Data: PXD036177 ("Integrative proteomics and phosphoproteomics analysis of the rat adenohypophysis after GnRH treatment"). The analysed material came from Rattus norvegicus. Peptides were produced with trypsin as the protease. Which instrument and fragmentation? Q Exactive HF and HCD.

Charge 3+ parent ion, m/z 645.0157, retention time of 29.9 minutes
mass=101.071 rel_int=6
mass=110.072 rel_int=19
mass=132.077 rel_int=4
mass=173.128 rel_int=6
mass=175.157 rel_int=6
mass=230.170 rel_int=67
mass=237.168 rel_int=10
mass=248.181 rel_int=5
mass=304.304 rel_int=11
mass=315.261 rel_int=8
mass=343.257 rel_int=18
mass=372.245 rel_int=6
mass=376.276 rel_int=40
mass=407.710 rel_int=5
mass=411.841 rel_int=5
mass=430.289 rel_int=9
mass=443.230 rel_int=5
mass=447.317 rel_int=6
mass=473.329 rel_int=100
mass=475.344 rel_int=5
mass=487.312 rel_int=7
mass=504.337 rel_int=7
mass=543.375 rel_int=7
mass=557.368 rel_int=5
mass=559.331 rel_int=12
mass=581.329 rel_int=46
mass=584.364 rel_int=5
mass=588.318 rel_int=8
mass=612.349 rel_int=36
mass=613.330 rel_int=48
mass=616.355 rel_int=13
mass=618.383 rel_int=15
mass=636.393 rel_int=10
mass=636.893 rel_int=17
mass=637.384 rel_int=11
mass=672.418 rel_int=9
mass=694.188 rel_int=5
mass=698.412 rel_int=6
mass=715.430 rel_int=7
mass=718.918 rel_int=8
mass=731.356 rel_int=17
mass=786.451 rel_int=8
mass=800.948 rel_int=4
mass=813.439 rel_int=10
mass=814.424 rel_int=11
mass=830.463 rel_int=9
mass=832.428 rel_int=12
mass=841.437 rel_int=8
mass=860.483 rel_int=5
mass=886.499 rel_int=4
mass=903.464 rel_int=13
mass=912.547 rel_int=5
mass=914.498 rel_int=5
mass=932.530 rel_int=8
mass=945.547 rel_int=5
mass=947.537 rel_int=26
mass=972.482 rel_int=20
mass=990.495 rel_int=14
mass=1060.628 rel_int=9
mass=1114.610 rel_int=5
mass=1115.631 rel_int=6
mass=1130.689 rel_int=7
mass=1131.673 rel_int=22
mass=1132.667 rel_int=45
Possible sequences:
1) [TMT6plex]-SGLEDTASLDNQPK[TMT6plex] (confident, 99%)
PTMs: a TMT 6/10/11-plex tag on the N-terminus and a TMT 6/10/11-plex tag on K14
Monoisotopic mass: 1932.0206 Da
Matched intensity: 39%
Taxon: Rattus norvegicus
Order not fixed by the main ion series: S1-L3, D5-T6, N11-Q12
Fragment annotation: 473.33 [y2]; 230.17 [cleaved tag]; 376.28 [y1]; 972.48 [b8-H2O]; 990.50 [b8]; 616.36 [b4]; 903.46 [b7]; 832.43 [b6]; 814.42 [b6-H2O]; 237.17 [y2++]; 813.44 [y5-NH3]; 830.46 [y5]; 487.31 [b3]; 715.43 [y4]; 101.07 [immonium Q]; 698.41 [y4-NH3]; 584.36 [y3-NH3]